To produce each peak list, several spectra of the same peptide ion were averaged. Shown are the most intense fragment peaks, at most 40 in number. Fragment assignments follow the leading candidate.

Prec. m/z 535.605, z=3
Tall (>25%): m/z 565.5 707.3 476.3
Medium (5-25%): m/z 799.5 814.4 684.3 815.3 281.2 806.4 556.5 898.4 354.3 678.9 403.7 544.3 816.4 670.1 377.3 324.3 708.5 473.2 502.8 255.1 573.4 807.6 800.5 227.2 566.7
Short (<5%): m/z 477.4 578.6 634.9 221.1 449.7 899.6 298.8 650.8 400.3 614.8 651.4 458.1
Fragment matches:
m/z 473.2: y3
m/z 544.3: y4
m/z 707.3: y5
m/z 354.3: y5^2
m/z 806.4: y6
m/z 403.7: y6^2
m/z 565.5: y9^2
m/z 614.8: y10^2
m/z 678.9: y11^2
m/z 377.3: b3
m/z 476.3: b4
m/z 573.4: b5
m/z 799.5: b7
m/z 400.3: b7^2
m/z 898.4: b8
m/z 449.7: b8^2
m/z 221.1: a2
m/z 477.4: b4+i
m/z 800.5: b7+i
m/z 807.6: y6+i
m/z 899.6: b8+i
Possible sequences:
1. TFQVPPEVYAYYK | confident, 99%
Modified residues: none
Matched intensity: 65%
Cleavages seen: 8 of 12
Source protein: Probable transketolase (SPBC2G5.05, Q9URM2)
Location: 291-303
Organism: Schizosaccharomyces pombe
Order taken from the database: T1-F2, P6-E7, Y11-K13

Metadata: The sample originates from Schizosaccharomyces pombe. Fragmentation used: CID. Fragments were measured at unit resolution, so match them within 0.5 m/z.